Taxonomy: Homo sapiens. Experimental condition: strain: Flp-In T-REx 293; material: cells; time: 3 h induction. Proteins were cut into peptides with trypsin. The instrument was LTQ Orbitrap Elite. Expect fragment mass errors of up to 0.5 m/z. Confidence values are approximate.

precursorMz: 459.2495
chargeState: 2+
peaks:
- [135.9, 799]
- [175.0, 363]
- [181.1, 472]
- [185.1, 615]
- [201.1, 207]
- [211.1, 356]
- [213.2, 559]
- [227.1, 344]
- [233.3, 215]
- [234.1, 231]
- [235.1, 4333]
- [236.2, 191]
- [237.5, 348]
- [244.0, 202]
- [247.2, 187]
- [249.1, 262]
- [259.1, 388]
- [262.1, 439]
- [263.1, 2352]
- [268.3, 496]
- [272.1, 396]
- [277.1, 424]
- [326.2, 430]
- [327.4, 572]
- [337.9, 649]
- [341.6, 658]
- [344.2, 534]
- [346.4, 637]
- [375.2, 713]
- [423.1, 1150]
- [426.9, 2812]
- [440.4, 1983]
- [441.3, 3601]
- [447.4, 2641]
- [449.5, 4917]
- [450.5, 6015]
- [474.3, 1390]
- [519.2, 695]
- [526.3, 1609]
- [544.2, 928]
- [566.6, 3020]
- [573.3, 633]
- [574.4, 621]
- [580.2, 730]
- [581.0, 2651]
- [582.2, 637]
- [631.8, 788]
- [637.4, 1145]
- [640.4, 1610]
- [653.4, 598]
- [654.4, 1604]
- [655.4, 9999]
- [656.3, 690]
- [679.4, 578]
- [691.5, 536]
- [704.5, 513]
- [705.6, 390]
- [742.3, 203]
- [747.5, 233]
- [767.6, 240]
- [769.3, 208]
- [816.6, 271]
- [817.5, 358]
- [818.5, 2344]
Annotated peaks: 135.9 is immonium Y, 235.1 is a2, 263.1 is b2, 450.5 is prec-H2O^2, 526.3 is y4, 637.4 is y5-H2O, 655.4 is y5, 656.3 is y5+i
Sequences that fit:
  FDEVLYK[Label:2H(4)] - 0.90
Monoisotopic mass: 916.4844 Da | Precursor mass error: +0.1 ppm | Cleavages seen: 2 of 6 | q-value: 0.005 | Protein: Probable arginine--tRNA ligase, mitochondrial (RARS2, Q5T160) | Position in protein: 505-511 | Taxon: Homo sapiens | Order not fixed by the main ion series: F1-D2, V4-K7